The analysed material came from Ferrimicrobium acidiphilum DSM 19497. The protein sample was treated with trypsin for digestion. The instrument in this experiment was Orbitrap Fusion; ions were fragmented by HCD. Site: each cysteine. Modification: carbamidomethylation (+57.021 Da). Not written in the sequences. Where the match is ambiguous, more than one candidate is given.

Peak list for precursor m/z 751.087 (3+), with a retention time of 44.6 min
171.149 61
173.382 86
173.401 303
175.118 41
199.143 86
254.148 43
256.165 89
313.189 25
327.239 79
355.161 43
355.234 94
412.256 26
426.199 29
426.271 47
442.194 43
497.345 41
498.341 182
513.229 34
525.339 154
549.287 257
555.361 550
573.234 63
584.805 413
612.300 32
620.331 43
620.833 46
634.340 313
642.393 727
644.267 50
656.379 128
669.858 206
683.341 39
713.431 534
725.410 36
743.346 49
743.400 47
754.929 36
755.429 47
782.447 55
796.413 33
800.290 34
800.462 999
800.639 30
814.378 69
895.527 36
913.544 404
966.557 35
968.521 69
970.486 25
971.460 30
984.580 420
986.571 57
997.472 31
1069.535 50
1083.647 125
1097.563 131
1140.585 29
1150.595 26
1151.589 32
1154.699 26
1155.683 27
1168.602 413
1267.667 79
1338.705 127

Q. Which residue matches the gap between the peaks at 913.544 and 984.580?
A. A difference of 71.036 is observed; it matches alanine (A), residue mass 71.037.

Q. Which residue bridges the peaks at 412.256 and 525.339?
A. Observed 113.083, residue mass 113.084, matched to leucine or isoleucine (L/I).

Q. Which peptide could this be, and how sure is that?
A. VVGVGIMSPQEAVALSASGPILR
How sure: 0.99

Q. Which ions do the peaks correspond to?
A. 800.462 [y8]; 642.393 [y6]; 555.361 [y5]; 713.431 [y7]; 984.580 [y10]; 1168.602 [b12]; 913.544 [y9]; 498.341 [y4]; 525.339 [b6]; 1097.563 [b11]; 656.379 [b7]; 1338.705 [b14]; 1083.647 [y11]; 355.234 [b4]; 256.165 [b3]; 199.143 [b2]; 327.239 [a4]; 1267.667 [b13]; 968.521 [b10]; 171.149 [a2]; 782.447 [y8-H2O]; 755.429 [y15^2 13C]; 355.161 [int. PQE]; 442.194 [int. SPQE]; 175.118 [y1]; 497.345 [a6]; 754.929 [y15^2]; 895.527 [y9-H2O]; 1151.589 [b12-H2O 13C]; 426.199 [int. PQEA]; 1154.699 [y12]; 1150.595 [b12-H2O]; 412.256 [b5]; 313.189 [y6-NH3^2]

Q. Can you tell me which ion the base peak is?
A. m/z 800.462 is y8: the last 8 residues (SASGPILR), charge 1+.